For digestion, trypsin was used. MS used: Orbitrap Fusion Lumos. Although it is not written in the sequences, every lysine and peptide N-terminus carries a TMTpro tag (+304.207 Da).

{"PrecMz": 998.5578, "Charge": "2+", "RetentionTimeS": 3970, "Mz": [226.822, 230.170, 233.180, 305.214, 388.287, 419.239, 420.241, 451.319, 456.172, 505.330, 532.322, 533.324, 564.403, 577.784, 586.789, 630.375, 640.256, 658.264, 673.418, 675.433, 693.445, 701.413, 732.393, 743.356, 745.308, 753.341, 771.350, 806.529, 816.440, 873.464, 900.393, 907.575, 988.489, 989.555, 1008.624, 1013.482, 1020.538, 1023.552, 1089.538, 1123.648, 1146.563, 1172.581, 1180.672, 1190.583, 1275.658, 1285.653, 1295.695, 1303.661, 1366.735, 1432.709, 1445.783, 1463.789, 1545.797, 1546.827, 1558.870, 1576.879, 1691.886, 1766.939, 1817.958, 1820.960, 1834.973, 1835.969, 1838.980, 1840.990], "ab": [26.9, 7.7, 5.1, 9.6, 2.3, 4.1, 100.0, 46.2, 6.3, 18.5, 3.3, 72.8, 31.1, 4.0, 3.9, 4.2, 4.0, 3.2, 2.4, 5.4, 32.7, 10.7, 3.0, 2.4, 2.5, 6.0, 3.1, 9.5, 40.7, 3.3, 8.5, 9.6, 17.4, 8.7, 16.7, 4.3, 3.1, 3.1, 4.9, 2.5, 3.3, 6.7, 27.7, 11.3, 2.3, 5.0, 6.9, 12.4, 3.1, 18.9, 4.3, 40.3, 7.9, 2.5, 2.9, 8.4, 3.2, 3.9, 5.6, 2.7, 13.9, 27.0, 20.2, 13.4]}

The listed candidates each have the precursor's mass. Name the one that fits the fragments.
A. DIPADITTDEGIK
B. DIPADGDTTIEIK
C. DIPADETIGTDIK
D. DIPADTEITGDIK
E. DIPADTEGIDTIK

Answer: B (DIPADGDTTIEIK).

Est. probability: 99%
Annotated peaks:
420.24 → b1
533.32 → b2
451.32 → y1
816.44 → b5
1463.79 → y11
693.45 → y3
564.40 → y2
1180.67 → y8
1432.71 → b11
505.33 → a2
988.49 → b7
1008.62 → y6
1303.66 → b10
1190.58 → b9
701.41 → b4
907.58 → y5
305.21 → tag ion
806.53 → y4
989.56 → p-H2O²⁺
1576.88 → y12
1545.80 → b12
1295.70 → y9
1172.58 → b9-H2O
456.17 → internal PADGD
675.43 → y3-H2O
1285.65 → b10-H2O
1089.54 → b8
1445.78 → y11-H2O
630.38 → b3
873.46 → b6
1366.74 → y10
732.39 → y11²⁺
1558.87 → y12-H2O
1123.65 → y7
673.42 → a4